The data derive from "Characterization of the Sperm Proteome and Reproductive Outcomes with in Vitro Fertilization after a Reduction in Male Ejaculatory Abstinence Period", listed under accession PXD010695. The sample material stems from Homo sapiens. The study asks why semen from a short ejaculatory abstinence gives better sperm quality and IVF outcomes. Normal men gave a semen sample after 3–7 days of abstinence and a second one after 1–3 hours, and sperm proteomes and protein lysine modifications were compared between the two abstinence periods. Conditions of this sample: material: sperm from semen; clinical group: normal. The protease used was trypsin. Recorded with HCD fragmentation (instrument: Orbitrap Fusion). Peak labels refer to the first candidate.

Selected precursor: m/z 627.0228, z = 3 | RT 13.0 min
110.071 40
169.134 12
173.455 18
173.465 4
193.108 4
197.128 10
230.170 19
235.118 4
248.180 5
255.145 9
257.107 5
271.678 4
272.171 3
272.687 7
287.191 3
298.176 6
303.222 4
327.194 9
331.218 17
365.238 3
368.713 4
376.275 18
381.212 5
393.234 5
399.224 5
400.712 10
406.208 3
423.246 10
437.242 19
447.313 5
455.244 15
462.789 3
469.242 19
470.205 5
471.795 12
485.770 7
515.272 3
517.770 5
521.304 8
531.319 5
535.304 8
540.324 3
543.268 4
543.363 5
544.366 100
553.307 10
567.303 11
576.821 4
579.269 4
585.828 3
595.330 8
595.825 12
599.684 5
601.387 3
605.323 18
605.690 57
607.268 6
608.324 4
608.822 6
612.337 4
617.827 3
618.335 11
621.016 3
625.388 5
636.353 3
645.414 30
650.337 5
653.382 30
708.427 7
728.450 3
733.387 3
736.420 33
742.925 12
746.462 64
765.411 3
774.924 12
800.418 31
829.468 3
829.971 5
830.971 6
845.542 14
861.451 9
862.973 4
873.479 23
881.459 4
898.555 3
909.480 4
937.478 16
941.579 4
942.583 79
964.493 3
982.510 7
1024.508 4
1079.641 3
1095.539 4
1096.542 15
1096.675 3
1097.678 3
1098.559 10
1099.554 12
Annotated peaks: 110.071 imm(H), 169.134 int. PV-CO, 197.128 int. PV, 230.170 cleaved tag, 235.118 int. HP, 272.687 y3++, 298.176 int. PVT, 303.222 a1+, 331.218 b1+, 376.275 y1+, 399.224 int. PVTT, 447.313 y2+, 462.789 y7-H2O++, 469.242 b6++, 470.205 int. PPQM(+15.99), 471.795 y7++, 517.770 b7++, 531.319 y8-H2O++, 540.324 y8++, 544.366 y3+, 567.303 b8++, 605.323 y9-NH3++, 605.690 prec-CH4SO+++, 607.268 int. PPQM(+15.99)H, 608.822 b9-H2O++, 617.827 b9++, 621.016 prec-H2O+++, 625.388 a4+, 636.353 b4-NH3+, 645.414 y4+, 653.382 b4+, 728.450 y5-H2O+, 736.420 b5-CH4SO+, 742.925 y12-CH4SO++, 746.462 y5+, 774.924 y12++, 800.418 b5+, 873.479 b6-CH4SO+, 909.480 a6+, 937.478 b6+, 942.583 y7+, 1079.641 y8+
Putative IDs:
* (+229.16)-TPPQM(+15.99)HPVTTPAK(+229.16) (99%)
PTMs: a TMT 6/10/11-plex tag on the N-terminus, oxidation on M5 and a TMT 6/10/11-plex tag on K13 | Molecular formula: C78[13C]8H141N19[15N]2O23S | Precursor mass error: +1.4 ppm | Matched intensity: 67% | Protein match: IQ domain-containing protein N (IQCN, Q9H0B3) | Position in protein: 453-465 | Neutral mass: 1878.047 Da | Order taken from the database: P2-Q4